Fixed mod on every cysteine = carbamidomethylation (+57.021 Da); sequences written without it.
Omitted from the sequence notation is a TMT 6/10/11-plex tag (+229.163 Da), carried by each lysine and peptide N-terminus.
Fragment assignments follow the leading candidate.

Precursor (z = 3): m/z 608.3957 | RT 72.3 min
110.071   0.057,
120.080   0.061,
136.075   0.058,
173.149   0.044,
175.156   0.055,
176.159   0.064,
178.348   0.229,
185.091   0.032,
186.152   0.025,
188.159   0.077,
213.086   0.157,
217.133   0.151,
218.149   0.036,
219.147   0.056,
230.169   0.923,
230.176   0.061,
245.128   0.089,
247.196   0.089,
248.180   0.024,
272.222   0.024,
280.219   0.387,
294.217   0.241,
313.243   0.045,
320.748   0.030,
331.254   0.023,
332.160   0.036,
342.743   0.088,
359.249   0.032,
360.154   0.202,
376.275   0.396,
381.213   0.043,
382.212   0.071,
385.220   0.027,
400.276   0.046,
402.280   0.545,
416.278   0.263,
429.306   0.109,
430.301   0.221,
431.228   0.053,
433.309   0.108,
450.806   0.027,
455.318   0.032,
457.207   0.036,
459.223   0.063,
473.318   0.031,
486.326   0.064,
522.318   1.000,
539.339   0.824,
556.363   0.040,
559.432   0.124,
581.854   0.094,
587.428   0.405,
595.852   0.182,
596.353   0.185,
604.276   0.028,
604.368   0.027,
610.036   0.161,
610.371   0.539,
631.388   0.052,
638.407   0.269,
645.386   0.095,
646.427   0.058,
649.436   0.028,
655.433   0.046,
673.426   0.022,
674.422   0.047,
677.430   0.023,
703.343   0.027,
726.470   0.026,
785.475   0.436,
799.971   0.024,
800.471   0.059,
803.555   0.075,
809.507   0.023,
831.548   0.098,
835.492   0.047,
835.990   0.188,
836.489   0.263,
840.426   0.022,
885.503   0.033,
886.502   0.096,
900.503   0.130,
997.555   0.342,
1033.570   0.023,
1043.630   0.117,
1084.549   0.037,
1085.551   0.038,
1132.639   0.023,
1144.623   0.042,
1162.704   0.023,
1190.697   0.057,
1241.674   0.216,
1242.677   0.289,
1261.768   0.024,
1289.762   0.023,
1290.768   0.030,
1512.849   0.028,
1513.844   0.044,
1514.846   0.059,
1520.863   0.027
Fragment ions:
y1 +K	376.275
b1 +K	587.428
b1 2+	294.217
b2 2+ +P	342.743
b3 +F	831.548
b3 2+	416.278
y1-NH3	359.249
y6-NH3 2+	610.371
a1	559.432
a3	803.555
F immonium	120.080
cleaved tag	230.169
Proposed peptide: KPFQMKK
P(correct): 30%
Other contenders: none in contention

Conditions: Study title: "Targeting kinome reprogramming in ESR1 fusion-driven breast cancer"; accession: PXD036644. Species listed for the study: Homo sapiens and Mus musculus. The sample: material: patient-derived xenograft tumor; clinical group: ER-positive breast cancer; fraction: 05. The peptides result from digestion with trypsin. Spectra were acquired by HCD fragmentation; the instrument was LTQ Orbitrap.